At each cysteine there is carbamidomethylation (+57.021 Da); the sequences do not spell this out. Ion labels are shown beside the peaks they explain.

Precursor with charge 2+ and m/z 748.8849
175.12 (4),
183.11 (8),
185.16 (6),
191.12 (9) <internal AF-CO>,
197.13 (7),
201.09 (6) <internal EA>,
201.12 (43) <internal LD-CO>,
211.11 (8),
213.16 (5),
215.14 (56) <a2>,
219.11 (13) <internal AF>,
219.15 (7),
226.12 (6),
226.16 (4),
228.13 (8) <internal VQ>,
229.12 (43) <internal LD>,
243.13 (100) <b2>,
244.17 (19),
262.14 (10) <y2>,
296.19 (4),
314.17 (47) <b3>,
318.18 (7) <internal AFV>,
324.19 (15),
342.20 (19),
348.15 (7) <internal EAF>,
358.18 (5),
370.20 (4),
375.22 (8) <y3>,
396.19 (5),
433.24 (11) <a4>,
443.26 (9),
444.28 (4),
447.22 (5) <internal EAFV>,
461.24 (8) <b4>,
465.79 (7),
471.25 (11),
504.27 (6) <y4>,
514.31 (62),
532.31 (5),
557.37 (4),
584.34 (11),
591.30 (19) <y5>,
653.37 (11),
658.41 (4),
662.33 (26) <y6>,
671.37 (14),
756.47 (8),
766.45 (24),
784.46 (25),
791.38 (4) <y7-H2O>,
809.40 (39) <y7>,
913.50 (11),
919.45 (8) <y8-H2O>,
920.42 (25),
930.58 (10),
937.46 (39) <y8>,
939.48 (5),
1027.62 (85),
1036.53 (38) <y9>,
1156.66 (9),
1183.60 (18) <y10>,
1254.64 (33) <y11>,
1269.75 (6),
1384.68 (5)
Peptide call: LEAFVQFASELDK
Assignment confidence: 0.99
Monoisotopic mass: 1495.7559 Da
Mass error: -0.4 ppm
Bond coverage: 10 of 12
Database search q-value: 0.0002
From protein: ATP synthase subunit alpha (atpA, O66907)
Protein positions: 393-405
Neutral mass: 1495.755 Da
Stretches of unproven order: L1-E2, D12-K13

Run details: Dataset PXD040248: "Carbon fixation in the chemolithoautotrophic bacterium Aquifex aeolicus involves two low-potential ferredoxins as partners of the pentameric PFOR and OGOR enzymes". Organism of origin: Aquifex aeolicus. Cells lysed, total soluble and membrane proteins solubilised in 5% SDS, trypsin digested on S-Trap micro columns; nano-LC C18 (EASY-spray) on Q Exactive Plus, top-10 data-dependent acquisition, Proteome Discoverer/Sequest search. Recorded for this sample: strain: VF5; material: cells; medium: SME mineral medium with thiosulfate under H2/CO2; time: late exponential phase; extract: total protein extract (5% SDS), S-Trap digestion. The digestion used trypsin. The data were collected using HCD fragmentation.